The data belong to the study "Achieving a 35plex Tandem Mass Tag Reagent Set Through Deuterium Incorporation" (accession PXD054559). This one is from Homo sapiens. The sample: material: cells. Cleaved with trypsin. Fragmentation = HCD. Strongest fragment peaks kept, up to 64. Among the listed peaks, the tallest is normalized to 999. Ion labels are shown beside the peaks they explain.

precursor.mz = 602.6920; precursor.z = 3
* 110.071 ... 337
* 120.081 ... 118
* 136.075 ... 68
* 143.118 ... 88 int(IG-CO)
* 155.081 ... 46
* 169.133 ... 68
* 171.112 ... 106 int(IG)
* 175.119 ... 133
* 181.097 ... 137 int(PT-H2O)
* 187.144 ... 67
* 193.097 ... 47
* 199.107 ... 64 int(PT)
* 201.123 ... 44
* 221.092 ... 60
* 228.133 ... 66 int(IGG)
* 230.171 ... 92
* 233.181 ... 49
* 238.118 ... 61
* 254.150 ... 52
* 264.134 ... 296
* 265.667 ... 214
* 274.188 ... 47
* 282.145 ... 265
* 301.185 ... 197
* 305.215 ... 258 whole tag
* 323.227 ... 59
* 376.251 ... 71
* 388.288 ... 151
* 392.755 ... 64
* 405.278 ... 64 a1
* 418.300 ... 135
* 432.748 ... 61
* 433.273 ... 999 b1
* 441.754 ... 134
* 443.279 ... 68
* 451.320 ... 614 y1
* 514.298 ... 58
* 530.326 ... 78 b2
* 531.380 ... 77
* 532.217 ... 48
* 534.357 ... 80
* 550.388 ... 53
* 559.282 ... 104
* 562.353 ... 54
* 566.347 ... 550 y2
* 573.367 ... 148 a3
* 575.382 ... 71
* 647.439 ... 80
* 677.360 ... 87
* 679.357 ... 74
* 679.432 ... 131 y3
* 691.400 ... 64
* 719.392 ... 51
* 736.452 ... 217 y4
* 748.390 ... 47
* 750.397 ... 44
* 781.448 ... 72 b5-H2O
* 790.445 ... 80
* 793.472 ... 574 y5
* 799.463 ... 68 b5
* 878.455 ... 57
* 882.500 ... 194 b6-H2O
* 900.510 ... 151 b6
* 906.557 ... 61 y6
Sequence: [TMTpro]-QPAPTTIGGLN[Deamidated]K[TMTpro]
Probability correct: 99%
PTMs: a TMTpro tag on the N-terminus, deamidation on N11 and a TMTpro tag on K12; Molecular formula: C68[13C]14H138N16[15N]4O24; Calculated monoisotopic mass: 1805.0544 Da; Precursor error: -0.1 ppm; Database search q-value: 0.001; From protein: Microtubule-associated protein 4 (MAP4, P27816); Species: Homo sapiens; Measured neutral mass: 1805.054 Da; Stretches of unproven order: A3-T5